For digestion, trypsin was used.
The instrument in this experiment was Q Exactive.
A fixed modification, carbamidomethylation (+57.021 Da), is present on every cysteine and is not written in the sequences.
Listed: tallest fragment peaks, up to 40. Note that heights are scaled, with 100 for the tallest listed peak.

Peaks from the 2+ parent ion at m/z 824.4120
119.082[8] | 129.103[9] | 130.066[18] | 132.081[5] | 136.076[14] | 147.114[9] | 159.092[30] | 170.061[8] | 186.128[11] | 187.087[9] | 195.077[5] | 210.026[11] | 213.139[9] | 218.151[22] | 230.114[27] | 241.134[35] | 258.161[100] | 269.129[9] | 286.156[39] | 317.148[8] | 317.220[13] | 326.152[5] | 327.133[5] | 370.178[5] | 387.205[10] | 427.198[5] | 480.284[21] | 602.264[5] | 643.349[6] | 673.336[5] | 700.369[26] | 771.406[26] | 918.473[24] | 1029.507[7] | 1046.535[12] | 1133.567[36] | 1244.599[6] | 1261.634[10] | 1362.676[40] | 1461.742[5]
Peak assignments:
147.11 y1 +K
218.15 y2 +A
317.22 y3 +V
480.28 y4 +Y
643.35 y5 +Y
700.37 y6 +G
771.41 y7 +A
918.47 y8 +F
1046.54 y9 +Q
1133.57 y10 +S
1261.63 y11 +Q
1362.68 y12 +T
1461.74 y13 +V
286.16 b2 +WV
387.21 b3 +T
129.10 y1-H2O
1029.51 y9-NH3
1244.60 y11-NH3
258.16 a2
230.11 int. TQ
317.15 int. TQS
327.13 int. YY
136.08 Imm-Y
159.09 Imm-W
Top hit: WVTQSQFAGYYVAK (confidence 99%)
Modified residues: none; Elemental formula: C79H110N18O21; Monoisotopic mass: 1646.8093 Da; Intensity explained: 77%; Bonds covered: 13 of 13